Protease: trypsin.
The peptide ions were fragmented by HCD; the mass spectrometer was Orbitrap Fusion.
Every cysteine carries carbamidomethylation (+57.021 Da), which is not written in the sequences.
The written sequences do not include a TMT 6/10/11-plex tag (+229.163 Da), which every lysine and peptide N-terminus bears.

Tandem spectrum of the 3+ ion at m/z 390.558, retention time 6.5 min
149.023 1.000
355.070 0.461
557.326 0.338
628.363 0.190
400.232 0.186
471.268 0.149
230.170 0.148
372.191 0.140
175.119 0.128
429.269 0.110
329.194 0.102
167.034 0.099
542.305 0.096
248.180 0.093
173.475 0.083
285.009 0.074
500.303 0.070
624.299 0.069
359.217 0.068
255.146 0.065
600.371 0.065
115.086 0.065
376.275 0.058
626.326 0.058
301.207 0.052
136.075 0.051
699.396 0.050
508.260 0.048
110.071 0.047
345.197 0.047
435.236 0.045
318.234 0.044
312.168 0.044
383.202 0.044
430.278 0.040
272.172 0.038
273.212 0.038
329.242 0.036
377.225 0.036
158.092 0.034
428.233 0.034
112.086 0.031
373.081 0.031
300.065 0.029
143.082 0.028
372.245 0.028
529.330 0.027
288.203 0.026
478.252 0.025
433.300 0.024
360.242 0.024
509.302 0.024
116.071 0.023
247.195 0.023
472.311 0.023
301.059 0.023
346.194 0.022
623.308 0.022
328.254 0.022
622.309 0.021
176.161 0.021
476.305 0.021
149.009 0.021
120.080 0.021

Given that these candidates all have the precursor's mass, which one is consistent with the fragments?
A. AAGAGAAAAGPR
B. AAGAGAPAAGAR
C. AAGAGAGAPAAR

AAGAGAAAAGPR, labeled A. The b and y ion matches total 14 for A, 9 for B and 9 for C.

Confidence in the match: 99%
Fragment assignments:
b_5: 557.326
b_6: 628.363
y_4: 400.232
y_5: 471.268
whole tag: 230.170
y_1: 175.119
b_3: 429.269
y_3: 329.194
y_6: 542.305
b_4: 500.303
y_2-NH3: 255.146
a_6: 600.371
b_1: 301.207
b_7: 699.396
y_11²⁺: 435.236
y_3-NH3: 312.168
y_4-NH3: 383.202
y_2: 272.172
a_1: 273.212
y_1-NH3: 158.092
imm R-NH3: 112.086
b_2: 372.245
a_5: 529.330
a_4: 472.311